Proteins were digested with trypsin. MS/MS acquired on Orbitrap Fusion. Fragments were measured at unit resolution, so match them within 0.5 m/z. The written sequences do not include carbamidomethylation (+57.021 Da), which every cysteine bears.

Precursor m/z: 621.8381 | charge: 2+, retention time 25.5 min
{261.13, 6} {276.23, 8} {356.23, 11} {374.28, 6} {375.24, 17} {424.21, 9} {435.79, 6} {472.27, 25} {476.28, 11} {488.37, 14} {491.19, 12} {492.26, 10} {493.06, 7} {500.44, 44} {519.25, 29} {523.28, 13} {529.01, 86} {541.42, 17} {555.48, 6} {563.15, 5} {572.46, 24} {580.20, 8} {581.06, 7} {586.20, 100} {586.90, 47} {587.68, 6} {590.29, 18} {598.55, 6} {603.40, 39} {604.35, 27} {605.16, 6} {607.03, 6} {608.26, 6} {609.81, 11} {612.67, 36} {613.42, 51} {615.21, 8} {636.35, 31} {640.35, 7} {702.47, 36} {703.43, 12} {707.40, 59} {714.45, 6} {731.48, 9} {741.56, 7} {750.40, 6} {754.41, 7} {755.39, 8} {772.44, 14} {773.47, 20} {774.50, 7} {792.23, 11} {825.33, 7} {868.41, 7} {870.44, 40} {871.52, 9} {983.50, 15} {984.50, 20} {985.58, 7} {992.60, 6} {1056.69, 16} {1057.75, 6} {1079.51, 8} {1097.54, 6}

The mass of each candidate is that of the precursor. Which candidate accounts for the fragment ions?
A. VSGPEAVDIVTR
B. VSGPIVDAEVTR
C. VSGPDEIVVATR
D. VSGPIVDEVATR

Option A. Compare the matched b and y ions: 14 for A, 7 for B, 5 for C and 5 for D.

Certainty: 99%
Explained peaks: 276.23 y2 | 375.24 y3 | 488.37 y4 | 500.44 y9++ | 523.28 b6-H2O | 529.01 y10++ | 541.42 b6 | 572.46 y11++ | 603.40 y5 | 612.67 precursor-H2O++ | 640.35 b7 | 702.47 y6 | 703.43 y6 isotope | 755.39 b8 | 773.47 y7 | 774.50 y7 isotope | 868.41 b9 | 1056.69 y10 | 1057.75 y10 isotope